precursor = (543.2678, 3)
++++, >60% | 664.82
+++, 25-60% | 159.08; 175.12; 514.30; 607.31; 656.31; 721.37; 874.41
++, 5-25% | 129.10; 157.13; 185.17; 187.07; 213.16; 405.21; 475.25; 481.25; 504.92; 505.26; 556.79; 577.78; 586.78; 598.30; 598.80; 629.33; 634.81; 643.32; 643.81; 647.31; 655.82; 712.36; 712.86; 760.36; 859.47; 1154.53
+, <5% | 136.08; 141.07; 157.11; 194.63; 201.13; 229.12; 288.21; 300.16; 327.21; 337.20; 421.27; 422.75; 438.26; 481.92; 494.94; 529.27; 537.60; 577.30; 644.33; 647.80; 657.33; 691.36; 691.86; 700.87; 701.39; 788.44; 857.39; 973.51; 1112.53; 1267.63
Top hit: DAIDTYFEREGRR
Conf.: high
Other contenders: none
Monoisotopic mass: 1626.7750 Da
Explained intensity: 63%
Backbone bonds with an ion: 8 of 12
Protein: GTPase Der (der, A0A1M6HI65)
Neutral mass: 1626.782 Da
Stretches of unproven order: F7-E10, G11-R12
Fragment annotation: 136.08 is imm. Y | 157.11 is y1-H2O | 159.08 is a2 | 175.12 is y1 | 187.07 is b2 | 194.63 is y3++ | 201.13 is int ID-CO | 229.12 is int ID | 300.16 is b3 | 475.25 is y7++ | 481.25 is y11+++ | 504.92 is y12+++ | 505.26 is y12+++ isotope | 556.79 is y8++ | 598.30 is y9-H2O++ | 598.80 is y9-NH3++ | 607.31 is y9++ | 655.82 is y10-H2O++ | 656.31 is y10-NH3++ | 664.82 is y10++ | 712.36 is y11-H2O++ | 712.86 is y11-NH3++ | 721.37 is y11++

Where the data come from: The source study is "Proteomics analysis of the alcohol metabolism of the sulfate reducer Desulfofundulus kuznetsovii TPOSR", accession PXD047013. The origin of the sample is Desulfofundulus sp. TPOSR. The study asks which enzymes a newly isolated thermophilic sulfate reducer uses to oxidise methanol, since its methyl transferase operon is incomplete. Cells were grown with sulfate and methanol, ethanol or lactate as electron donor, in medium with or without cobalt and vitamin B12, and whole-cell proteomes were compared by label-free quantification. Experimental condition: strain: TPOSR (DSM 110707); genome: GCF_011393055.1; material: cells; treatment: lactate (20 mM) as electron donor; time: mid-exponential phase. Protein digestion was performed with trypsin. Acquisition details: instrument Orbitrap Exploris 480, fragmentation HCD.